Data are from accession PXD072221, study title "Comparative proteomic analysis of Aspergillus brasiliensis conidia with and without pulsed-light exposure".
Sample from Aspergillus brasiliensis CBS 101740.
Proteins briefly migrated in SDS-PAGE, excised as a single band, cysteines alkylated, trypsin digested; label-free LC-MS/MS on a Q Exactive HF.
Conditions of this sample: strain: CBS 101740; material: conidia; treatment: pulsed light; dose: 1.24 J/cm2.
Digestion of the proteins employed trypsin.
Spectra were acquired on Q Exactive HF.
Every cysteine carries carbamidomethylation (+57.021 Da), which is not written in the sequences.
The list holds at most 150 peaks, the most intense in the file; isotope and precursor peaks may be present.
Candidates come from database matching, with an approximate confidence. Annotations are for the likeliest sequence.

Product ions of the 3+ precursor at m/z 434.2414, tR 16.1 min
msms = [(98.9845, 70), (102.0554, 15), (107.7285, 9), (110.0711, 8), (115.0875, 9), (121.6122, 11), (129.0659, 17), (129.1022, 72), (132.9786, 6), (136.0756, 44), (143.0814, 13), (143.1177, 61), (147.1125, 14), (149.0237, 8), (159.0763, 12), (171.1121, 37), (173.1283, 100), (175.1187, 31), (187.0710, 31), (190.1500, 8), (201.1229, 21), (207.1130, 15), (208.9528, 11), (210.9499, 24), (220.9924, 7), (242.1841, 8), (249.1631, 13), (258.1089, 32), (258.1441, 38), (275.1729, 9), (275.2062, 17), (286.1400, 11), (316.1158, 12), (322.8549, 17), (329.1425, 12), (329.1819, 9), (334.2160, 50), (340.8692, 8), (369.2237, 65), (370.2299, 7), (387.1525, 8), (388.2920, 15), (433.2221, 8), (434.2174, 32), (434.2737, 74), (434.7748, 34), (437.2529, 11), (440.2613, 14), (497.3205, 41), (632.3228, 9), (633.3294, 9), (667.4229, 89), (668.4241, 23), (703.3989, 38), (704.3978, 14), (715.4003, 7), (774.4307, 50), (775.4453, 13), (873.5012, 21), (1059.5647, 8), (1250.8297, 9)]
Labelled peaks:
* 147.1125 = y1 +K
* 275.2062 = y2 +K
* 388.2920 = y3 +I
* 703.3989 = y6 +GEE
* 774.4307 = y7 +A
* 873.5012 = y8 +V
* 437.2529 = y8(2+)
* 1059.5647 = y10 +GE
* 171.1121 = b2 +VA
* 129.1022 = y1-18
* 143.1177 = a2
* 258.1089 = internal AGE
* 286.1400 = internal GEV
* 329.1425 = internal AAGE
* 387.1525 = internal AGEE
* 102.0554 = immonium E
* 704.3978 = y6 isotope
Proposed peptide: VAAGEVAGEEIKK [0.99]
Chemical formula: C56H97N15O20
Share of listed intensity explained: 29%
Bond coverage: 8 of 12
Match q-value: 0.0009
Source protein: Cytochrome b-c1 complex subunit 2, mitochondrial (ASPBRDRAFT_56991, A0A1L9UC73)
Residues: 363-375
Precursor neutral mass: 1299.702 Da
Another precursor seems to contribute: SIGIKPPR (2+, m/z 434.27): y1 175.1187, b2 201.1229, b3 258.1441, y3 369.2237, y4 497.3205, y6 667.4229